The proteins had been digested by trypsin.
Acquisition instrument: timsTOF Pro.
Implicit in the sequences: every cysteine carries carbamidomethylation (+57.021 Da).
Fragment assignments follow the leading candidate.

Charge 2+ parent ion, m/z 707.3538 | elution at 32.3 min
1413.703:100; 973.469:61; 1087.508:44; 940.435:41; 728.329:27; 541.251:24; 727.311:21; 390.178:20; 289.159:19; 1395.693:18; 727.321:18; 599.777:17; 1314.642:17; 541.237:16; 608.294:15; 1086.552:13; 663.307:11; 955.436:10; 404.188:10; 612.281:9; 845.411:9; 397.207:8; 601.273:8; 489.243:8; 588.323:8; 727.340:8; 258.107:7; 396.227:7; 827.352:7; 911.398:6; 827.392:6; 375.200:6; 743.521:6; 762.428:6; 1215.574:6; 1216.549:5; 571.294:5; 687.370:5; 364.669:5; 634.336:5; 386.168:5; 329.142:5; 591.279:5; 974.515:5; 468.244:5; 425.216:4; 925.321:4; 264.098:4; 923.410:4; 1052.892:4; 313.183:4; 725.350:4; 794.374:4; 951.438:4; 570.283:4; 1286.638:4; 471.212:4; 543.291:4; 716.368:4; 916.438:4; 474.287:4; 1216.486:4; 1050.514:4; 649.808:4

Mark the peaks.
ion	m/z
y2 +NR	289.16
y3 +D	404.19
y4 +H	541.25
y5 +W	727.32
y7 +NV	940.44
y8 +F	1087.51
y9 +Q	1215.57
y9++	608.29
y10 +V	1314.64
b5	588.32
b6 +V	687.37
y7-NH3	923.41
y9-NH3++	599.78
b5-NH3	571.29
prec	1413.70
int QFN	390.18
int VQFN	489.24

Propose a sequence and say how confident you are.
VVQFNVWHDNR (confident)
Probable second peptide in the scan: GAEALGAETFAYSK, 2+, precursor 707.84. Ions: b3 258.11, y3 397.21, y4 468.24, y7 845.41, y8 916.44, y9 973.47, y10 1086.55